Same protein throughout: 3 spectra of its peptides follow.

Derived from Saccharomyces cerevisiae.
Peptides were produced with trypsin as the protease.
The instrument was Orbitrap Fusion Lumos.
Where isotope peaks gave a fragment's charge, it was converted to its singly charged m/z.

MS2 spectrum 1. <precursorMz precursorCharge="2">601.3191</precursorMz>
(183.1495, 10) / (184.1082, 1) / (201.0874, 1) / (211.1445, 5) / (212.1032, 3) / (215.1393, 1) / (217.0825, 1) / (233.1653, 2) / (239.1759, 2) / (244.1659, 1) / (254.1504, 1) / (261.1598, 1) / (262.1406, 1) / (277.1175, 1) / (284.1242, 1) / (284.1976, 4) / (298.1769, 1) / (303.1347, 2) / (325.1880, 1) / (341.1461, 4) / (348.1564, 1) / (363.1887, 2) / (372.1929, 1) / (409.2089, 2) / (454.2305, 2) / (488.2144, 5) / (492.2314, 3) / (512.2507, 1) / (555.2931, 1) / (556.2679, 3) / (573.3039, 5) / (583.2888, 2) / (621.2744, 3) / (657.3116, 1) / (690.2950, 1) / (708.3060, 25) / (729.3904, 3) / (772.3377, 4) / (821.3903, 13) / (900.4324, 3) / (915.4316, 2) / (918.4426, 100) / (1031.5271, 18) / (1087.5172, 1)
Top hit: AVLPISEETDK 99%
Marked peaks: int. LP-CO at 183.1495, int. LP at 211.1445, int. SE at 217.0825, y2 at 262.1406, b3 at 284.1976, int. PIS at 298.1769, y3 at 363.1887, y4 at 492.2314, y5 at 621.2744, int. PISEET at 657.3116, y6-H2O at 690.2950, y6 at 708.3060, y7 at 821.3903, y8-H2O at 900.4324, y8 at 918.4426, y9 at 1031.5271

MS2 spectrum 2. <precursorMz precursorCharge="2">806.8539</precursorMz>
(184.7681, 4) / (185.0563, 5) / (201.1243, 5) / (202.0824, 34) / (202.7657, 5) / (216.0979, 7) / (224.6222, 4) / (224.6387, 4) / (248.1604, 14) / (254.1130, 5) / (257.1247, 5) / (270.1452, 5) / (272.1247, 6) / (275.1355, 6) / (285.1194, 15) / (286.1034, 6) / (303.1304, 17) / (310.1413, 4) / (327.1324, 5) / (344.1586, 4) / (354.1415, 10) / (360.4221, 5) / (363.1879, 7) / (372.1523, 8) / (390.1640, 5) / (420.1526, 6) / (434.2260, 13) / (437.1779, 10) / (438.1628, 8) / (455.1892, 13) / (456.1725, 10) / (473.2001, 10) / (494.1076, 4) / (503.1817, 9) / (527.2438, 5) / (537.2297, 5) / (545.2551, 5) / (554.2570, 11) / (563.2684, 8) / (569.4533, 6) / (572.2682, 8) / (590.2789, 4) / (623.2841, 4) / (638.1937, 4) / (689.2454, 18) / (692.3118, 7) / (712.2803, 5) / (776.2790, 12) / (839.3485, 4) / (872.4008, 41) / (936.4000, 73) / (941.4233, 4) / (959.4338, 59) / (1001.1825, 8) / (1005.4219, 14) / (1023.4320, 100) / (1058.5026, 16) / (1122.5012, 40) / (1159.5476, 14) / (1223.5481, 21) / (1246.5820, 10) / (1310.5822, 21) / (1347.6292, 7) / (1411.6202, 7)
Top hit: SNTSTVSPM[Oxidation]EEADTK 99%
Marked peaks: b2-NH3 at 185.0563, int. TV at 201.1243, b2 at 202.0824, int. NT at 216.0979, y2 at 248.1604, a3 at 275.1355, b3-H2O at 285.1194, b3-NH3 at 286.1034, b3 at 303.1304, y3 at 363.1879, b4-H2O at 372.1523, b4 at 390.1640, y4 at 434.2260, b5-H2O at 473.2001, int. PM[Oxidation]EE at 503.1817, y5-H2O at 545.2551, y5 at 563.2684, b6-H2O at 572.2682, b6 at 590.2789, int. PM[Oxidation]EEAD at 689.2454, y6 at 692.3118, y7 at 839.3485, y8-CH4SO at 872.4008, y8 at 936.4000, y9-CH4SO at 959.4338, y9-H2O at 1005.4219, y9 at 1023.4320, y10-CH4SO at 1058.5026, y10 at 1122.5012, y11-CH4SO at 1159.5476, y11 at 1223.5481, y12-CH4SO at 1246.5820, y12 at 1310.5822, y13-CH4SO at 1347.6292, y13 at 1411.6202

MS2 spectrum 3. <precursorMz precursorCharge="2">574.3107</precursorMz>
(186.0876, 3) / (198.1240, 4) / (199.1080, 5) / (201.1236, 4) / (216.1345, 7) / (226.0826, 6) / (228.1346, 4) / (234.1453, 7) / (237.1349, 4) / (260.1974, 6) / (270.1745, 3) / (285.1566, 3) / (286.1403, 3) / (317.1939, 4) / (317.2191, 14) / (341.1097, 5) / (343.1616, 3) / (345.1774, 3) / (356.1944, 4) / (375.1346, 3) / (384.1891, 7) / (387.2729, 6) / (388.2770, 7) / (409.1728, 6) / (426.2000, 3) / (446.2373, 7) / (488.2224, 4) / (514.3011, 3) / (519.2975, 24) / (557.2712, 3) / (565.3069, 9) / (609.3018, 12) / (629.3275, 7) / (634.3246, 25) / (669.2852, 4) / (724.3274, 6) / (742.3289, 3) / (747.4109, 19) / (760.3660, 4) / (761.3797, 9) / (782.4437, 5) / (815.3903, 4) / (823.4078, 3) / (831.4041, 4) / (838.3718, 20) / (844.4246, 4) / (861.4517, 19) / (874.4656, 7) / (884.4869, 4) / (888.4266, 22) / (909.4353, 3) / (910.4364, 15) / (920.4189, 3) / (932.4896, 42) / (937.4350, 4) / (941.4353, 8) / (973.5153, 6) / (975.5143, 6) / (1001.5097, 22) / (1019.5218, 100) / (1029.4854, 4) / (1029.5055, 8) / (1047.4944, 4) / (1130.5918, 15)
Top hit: KSANIDMAGLK 99%
Marked peaks: int. AN at 186.0876, b2-H2O at 198.1240, b2-NH3 at 199.1080, b2 at 216.1345, int. NI at 228.1346, y2 at 260.1974, y3 at 317.2191, int. NID at 343.1616, int. DMAG at 375.1346, b4-NH3 at 384.1891, b5 at 514.3011, y5 at 519.2975, precursor-H2O(2+) at 565.3069, b6 at 629.3275, y6 at 634.3246, y7 at 747.4109, b7 at 760.3660, b8 at 831.4041, y8-NH3 at 844.4246, y8 at 861.4517, b9 at 888.4266, y9 at 932.4896, a10 at 973.5153, b10 at 1001.5097, y10 at 1019.5218

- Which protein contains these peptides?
  Nucleoporin NUP159 (NUP159, P40477).

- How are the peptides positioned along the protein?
  AVLPISEETDK (322-332), KSANIDMAGLK (830-840), SNTSTVSPMEEADTK (883-897).

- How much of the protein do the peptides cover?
  Covered residues: 37/1460 (3%).